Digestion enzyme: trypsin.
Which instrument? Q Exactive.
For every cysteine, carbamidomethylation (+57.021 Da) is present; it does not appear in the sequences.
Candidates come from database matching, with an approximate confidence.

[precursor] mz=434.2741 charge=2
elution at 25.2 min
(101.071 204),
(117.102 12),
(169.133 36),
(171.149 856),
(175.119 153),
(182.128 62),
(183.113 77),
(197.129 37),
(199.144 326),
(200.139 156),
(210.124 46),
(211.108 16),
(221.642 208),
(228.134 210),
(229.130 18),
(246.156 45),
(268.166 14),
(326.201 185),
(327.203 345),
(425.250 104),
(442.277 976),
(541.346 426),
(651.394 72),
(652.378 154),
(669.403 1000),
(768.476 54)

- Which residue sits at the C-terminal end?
  R (arginine).

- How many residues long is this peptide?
  Length: 8 residues.

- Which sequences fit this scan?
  {"VVQVPVAR": "very strong, 99%"}

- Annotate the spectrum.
  669.403 y6, 442.277 y4, 171.149 a2, 541.346 y5, 327.203 b3, 199.144 b2, 228.134 int(VQ), 221.642 y4++, 101.071 imm(Q), 200.139 int(VQ-CO), 652.378 y6-NH3, 175.119 y1, 425.250 y4-NH3, 768.476 y7, 246.156 y2, 197.129 int(VP), 169.133 int(VP-CO), 229.130 y2-NH3, 268.166 int(PVA)

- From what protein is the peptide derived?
  Alveolin domain containing intermediate filament IMC7 (BN1205_052950, B9PYT6), residues 183 to 190.